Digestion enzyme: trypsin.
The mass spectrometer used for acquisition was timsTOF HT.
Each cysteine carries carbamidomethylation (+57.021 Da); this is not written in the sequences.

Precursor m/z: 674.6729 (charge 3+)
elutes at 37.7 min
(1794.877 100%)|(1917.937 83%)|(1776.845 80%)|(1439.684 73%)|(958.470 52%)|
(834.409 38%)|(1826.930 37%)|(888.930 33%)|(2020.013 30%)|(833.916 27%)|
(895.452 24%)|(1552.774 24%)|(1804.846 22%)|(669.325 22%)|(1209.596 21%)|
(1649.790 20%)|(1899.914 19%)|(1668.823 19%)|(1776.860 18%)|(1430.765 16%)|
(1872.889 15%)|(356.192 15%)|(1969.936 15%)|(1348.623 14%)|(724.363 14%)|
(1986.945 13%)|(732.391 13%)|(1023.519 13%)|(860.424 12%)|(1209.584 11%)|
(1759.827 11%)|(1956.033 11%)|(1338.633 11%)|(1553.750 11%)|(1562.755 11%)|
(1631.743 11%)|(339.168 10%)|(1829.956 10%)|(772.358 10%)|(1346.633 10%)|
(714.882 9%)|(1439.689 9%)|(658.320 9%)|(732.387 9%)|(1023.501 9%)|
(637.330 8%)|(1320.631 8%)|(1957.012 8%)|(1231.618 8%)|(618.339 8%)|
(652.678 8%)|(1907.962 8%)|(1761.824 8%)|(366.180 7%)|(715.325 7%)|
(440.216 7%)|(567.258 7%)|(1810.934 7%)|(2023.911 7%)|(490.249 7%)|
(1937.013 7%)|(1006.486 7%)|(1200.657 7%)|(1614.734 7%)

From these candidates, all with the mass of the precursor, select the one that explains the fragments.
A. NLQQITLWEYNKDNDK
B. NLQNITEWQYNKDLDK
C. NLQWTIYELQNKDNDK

B; NLQNITEWQYNKDLDK. For the b and y ions, the match counts are 4 for A, 13 for B and 4 for C.

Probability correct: 99%
Peak annotations:
490.249	y4+
618.339	y5+
732.387	y6+
895.452	y7+
1023.519	y8+
1209.584	y9+
1338.633	y10+
1439.684	y11+
1552.774	y12+
833.916	y13++
1794.877	y14+
1907.962	y15+
356.192	b3+
1006.486	y8-NH3+
1320.631	y10-H2O+
1649.790	y13-NH3+
1776.860	y14-H2O+
888.930	y14-H2O++
339.168	b3-NH3+